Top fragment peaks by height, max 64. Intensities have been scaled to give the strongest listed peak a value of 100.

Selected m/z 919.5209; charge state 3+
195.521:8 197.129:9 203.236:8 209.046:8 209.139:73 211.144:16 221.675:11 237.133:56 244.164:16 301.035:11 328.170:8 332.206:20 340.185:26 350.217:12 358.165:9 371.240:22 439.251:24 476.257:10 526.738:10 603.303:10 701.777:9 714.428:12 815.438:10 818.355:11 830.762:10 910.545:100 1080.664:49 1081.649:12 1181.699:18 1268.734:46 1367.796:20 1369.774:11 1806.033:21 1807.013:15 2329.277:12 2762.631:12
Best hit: HVIADTKWPIEVVSTGLPVMIVPVR - probable, 90%
Theoretical neutral mass: 2755.5459 Da | Backbone bonds with an ion: 10 of 24 | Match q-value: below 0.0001 | Neutral mass: 2755.541 Da
Matched peaks: 371.240 [y3+ +PVR], 714.428 [y6+ +MIV], 910.545 [y8+ +PV], 1080.664 [y10+ +GL], 1181.699 [y11+ +T], 1268.734 [y12+ +S], 1367.796 [y13+ +V], 1806.033 [y17+], 237.133 [b2+ +HV], 350.217 [b3+ +I], 476.257 [b8++], 332.206 [b3-H2O+], 209.139 [a2+], 197.129 [PV internal], 211.144 [PI internal], 328.170 [PVM internal], 340.185 [PIE internal], 439.251 [PIEV internal]

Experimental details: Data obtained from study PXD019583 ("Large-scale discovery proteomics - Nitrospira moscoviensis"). This one is from Nitrospira moscoviensis. Experimental condition: run type: fraction series; strain: M-1; genome: NZ_CP011801.1; material: cells; medium: NOB mineral salts medium with nitrite; setting: membrane bioreactor, steady state; extract: soluble protein fraction, high pH reversed-phase fractionated; fraction: high pH fraction 8. The digest was prepared with trypsin. Which instrument? Q Exactive.